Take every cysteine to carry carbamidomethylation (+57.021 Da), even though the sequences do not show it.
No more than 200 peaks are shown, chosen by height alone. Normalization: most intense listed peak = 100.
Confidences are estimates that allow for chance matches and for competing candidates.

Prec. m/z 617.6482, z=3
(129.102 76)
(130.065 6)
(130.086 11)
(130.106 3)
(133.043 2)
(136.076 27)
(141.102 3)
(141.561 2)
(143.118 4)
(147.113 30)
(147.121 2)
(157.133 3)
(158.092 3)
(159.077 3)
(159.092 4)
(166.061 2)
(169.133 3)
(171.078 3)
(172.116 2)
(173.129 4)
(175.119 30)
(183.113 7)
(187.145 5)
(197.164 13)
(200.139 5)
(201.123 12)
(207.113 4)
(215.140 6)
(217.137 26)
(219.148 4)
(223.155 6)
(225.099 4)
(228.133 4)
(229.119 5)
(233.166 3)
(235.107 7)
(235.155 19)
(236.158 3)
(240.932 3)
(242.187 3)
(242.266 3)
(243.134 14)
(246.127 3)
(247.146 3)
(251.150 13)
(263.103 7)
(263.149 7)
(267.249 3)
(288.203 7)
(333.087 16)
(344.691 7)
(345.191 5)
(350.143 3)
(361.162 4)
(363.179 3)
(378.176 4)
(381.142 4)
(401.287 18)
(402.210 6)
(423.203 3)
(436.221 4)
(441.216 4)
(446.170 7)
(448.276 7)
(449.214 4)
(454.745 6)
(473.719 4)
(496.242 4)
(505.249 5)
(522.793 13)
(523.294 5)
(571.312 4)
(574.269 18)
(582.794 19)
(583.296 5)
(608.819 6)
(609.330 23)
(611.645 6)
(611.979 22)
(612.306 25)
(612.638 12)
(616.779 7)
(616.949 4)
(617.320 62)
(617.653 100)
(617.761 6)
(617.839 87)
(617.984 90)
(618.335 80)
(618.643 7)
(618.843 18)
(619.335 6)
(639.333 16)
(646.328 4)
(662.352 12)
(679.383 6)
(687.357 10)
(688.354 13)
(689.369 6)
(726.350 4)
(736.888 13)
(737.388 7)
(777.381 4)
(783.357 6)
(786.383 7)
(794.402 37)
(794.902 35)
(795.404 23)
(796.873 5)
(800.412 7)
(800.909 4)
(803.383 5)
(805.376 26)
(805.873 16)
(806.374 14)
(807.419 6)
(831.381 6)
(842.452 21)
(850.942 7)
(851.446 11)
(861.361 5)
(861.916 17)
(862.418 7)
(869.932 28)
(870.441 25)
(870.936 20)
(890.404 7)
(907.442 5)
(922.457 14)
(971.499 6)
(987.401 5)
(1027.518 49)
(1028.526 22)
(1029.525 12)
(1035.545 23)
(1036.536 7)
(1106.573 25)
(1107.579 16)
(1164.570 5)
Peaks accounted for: 175.119 = y1, 288.203 = y2, 401.287 = y3, 679.383 = y5, 842.452 = y6, 1027.518 = y8, 1164.570 = y9, 582.794 = y9++, 639.333 = y10++, 805.376 = y13++, 861.916 = y14++, 242.187 = b2, 402.210 = b3, 574.269 = b5, 687.357 = b6, 441.216 = b8++, 505.249 = b9++, 158.092 = y1-NH3, 662.352 = y5-NH3, 796.873 = y13-NH3++, 496.242 = b9-H2O++, 611.645 = prec-H2O+++, 611.979 = prec-NH3+++, 333.087 = int(CGD), 446.170 = int(ICGD), 133.043 = C(cam) immonium, 136.076 = Y immonium, 583.296 = y9++ isotope, 805.873 = y13++ isotope, 806.374 = y13++ 2nd isotope, 862.418 = y14++ isotope, 1028.526 = y8 isotope, 1029.525 = y8 2nd isotope
Possible identities:
- KICGDIHGQYYDLLR | 99%
Molecular formula: C82H127N23O24S
Monoisotopic mass: 1849.9145 Da
Precursor error: +4.5 ppm
Share of listed intensity explained: 24%
Measured neutral mass: 1849.923 Da

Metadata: Species sampled: Homo sapiens. The sample: material: peripheral blood mononuclear cell nuclear extract; treatment: none (nuclear proteome); extract: nuclear extract, FASP digest; method: label-free, SAX fractionation; fraction: SAX pH 5. Fragmentation type: HCD.